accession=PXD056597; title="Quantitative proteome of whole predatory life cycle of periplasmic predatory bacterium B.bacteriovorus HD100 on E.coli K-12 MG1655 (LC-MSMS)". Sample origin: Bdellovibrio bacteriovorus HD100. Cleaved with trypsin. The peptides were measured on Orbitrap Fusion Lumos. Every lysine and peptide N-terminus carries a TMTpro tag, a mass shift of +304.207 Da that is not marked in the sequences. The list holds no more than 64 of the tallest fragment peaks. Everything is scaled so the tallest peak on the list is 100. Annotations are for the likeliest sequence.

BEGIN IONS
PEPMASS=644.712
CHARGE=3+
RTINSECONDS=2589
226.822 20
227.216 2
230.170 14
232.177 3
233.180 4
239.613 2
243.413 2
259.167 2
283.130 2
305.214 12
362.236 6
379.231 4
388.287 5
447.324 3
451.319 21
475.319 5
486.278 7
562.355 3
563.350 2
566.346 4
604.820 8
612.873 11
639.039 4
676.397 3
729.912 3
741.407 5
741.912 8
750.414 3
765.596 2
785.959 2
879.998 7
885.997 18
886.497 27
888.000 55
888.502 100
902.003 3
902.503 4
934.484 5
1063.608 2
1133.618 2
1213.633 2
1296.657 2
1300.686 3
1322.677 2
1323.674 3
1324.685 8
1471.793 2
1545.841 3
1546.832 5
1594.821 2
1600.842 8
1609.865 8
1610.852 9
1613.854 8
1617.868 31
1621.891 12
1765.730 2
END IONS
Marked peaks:
| m/z | ion |
|---|---|
| 451.319 | y1 |
| 305.214 | intact tag |
| 741.912 | b8 2+ isotope |
| 362.236 | b1 |
| 475.319 | b2 |
| 741.407 | b8 2+ |
| 934.484 | b6 |
| 639.039 | parent-NH3 3+ |
| 566.346 | y2 |
| 676.397 | b4 |
| 447.324 | a2 |
| 562.355 | b3 |
| 785.959 | y8 2+ |
Best candidate: GLSNEEKDK (good, 90%)
Calculated monoisotopic mass: 1931.1145 Da | Residues the ladder does not order: none